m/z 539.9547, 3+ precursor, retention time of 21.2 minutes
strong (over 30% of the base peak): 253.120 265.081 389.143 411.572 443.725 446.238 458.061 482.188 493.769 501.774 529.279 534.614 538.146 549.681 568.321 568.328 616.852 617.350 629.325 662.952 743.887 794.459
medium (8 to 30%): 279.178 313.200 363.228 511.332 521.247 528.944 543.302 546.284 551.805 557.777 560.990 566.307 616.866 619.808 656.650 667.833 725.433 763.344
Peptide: NPSSPPVVDTAHGKVL
Confidence in the match: strong
Also possible: -
PTMs: none
Formula: C71H116N20O23
Monoisotopic mass: 1616.8522 Da
Mass error: -6.1 ppm
Share of listed intensity explained: 20%
Bond coverage: 4 of 15
From protein: Carboxylesterase 1F (Ces1f, Q91WU0)
Residues whose order the peaks leave open: N1-S4, P6-D9, T10-V15
Annotation:
y7: 725.43
y11++: 568.33
y12++: 616.85
b15++: 743.89
y12++ M+1: 617.35

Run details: The sample comes from Mus musculus. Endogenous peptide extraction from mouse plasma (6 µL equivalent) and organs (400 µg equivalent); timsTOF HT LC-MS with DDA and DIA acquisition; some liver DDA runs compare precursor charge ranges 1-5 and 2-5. Sample details: material: liver; extract: endogenous peptide extract. There was no protease digestion in this experiment. Spectrometer: timsTOF HT.